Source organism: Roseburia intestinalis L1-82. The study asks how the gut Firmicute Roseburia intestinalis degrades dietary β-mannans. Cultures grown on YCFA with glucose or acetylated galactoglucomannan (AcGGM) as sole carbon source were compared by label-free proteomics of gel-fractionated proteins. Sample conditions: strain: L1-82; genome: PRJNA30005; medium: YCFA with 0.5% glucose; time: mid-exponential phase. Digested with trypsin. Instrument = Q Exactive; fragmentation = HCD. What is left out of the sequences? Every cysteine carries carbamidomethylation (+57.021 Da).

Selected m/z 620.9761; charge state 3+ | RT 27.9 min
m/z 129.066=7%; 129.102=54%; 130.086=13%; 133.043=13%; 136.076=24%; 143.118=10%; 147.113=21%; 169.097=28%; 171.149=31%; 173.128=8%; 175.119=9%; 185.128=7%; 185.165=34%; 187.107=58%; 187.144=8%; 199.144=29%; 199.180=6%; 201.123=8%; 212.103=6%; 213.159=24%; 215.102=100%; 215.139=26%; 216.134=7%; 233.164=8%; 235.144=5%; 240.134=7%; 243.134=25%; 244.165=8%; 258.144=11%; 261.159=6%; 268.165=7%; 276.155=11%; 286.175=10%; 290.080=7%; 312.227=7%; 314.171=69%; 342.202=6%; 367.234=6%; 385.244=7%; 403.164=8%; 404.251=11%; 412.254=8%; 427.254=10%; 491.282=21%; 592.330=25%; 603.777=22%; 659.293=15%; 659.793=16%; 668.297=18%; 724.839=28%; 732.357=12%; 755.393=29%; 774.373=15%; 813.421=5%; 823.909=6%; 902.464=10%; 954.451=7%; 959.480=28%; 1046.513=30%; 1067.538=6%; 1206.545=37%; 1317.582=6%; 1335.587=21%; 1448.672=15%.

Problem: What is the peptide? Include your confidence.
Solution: {"VDVVLECSGFYTSKEK": "99%"}

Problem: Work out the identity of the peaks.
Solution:
b2 215.102
b3 314.171
a2 187.107
y1-H2O 129.102
y10 1206.545
int VL-CO 185.165
int VV-CO 171.149
y9 1046.513
int VV 199.144
y6 755.393
y8 959.480
y12(2+) 724.839
int LE-CO 215.139
y5 592.330
int LE 243.134
int VL 213.159
Imm-Y 136.076
y10(2+) 603.777
y11 1335.587
y4 491.282
y1 147.113
y11(2+) 668.297
y11-H2O(2+)+i 659.793
y11-H2O(2+) 659.293
y13(2+) 774.373
y12 1448.672
Imm-C(cam) 133.043
y1-NH3 130.086
y3 404.251
y2-H2O 258.144
y2 276.155
y7 902.464
a3 286.175
int DVVL 427.254
int LEC 403.164
int SK 216.134
int EC 290.080
int VVL 312.227
y14(2+) 823.909
int VLE 342.202
y11-H2O 1317.582

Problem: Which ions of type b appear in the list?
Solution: b2 and b3.

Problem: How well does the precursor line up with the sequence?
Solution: The calculated m/z is 620.9731, so the error is +4.8 ppm.